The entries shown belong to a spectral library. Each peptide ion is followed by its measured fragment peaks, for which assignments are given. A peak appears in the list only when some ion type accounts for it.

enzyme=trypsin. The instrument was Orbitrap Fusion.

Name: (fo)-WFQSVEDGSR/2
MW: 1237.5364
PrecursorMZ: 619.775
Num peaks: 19
120.0800 658 imm F
175.1181 89 y1
215.0801 48 b1
276.1334 104 int FQ
319.1705 314 y3
334.1540 209 a2
362.1492 361 b2
430.1963 121 y8-H2O(2+)
434.1981 232 y4
472.1934 45 b3-H2O
545.2342 55 y5-H2O
559.2300 172 b4-H2O
563.2414 541 y5
662.3094 374 y6
731.3337 72 y7-H2O
749.3406 999 y7
859.3932 70 y8-H2O
860.3740 237 y8-NH3
877.3979 296 y8
Probability correct: 90%